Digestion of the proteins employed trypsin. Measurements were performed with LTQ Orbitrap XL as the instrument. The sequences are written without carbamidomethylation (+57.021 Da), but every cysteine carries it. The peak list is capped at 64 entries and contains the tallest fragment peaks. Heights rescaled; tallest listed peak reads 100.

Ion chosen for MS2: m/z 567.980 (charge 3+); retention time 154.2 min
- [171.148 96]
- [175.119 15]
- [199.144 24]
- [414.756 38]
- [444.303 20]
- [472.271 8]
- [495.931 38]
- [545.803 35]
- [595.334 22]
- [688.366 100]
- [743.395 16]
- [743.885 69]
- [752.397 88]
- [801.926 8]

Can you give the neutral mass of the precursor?
Take the m/z, subtract 1.00728, multiply what remains by 3, and you get 1700.918 Da.

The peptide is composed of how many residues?
A total of 15 residues.

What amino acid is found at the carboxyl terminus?
R (arginine).

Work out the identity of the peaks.
175.12	y1
444.30	y3
414.76	y7²⁺
472.27	y8²⁺
545.80	y9²⁺
595.33	y10²⁺
688.37	y12²⁺
752.40	y13²⁺
801.93	y14²⁺
199.14	b2
743.40	y13-H2O²⁺
743.89	y13-NH3²⁺
171.15	a2

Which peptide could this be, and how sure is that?
- VVQGEVFDVAVDIRR (very strong)

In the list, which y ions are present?
y1, y3, y7, y8, y9, y10, y12, y13 and y14.

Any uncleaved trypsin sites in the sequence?
1; cleavage was missed after R14.